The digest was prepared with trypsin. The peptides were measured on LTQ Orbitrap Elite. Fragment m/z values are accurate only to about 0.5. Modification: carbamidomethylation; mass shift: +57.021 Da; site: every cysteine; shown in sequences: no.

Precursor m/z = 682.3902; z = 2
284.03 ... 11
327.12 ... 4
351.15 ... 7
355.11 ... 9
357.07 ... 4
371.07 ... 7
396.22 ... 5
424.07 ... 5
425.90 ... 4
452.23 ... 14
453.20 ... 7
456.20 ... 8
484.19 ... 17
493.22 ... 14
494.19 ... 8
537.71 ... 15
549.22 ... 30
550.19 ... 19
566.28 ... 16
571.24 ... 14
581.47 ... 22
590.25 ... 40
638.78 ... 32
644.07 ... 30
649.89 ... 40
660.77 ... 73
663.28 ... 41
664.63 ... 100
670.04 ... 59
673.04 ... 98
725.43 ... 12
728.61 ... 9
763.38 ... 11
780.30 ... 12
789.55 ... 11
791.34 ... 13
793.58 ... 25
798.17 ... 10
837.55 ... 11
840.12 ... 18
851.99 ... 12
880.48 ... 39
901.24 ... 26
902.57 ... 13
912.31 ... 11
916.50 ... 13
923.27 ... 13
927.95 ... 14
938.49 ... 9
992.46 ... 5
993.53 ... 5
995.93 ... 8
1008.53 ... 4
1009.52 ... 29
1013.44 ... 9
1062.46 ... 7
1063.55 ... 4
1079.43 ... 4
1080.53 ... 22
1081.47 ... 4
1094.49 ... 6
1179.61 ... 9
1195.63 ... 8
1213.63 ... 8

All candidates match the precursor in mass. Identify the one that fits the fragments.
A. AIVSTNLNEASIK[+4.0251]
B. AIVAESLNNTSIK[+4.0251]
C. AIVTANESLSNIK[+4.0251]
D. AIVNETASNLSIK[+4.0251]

AIVAESLNNTSIK[+4.0251], choice B. Series b and y, matched ions: 9 for A, 17 for B, 6 for C and 9 for D.

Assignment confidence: 0.99
Peak annotations: b3 284.03, a4 327.12, y3 351.15, b4 355.11, y4 452.23, a5 456.20, b5 484.19, y5-NH3 549.22, y5 566.28, b6 571.24, y11-H2O++ 581.47, y11++ 590.25, y6-NH3 663.28, prec-H2O++ 673.04, b8-H2O 780.30, y8 880.48, b9 912.31, y9-NH3 992.46, y9 1009.52, b10 1013.44, y10-H2O 1062.46, y10 1080.53, y10 isotope 1081.47, y11 1179.61, b12-H2O 1195.63, b12 1213.63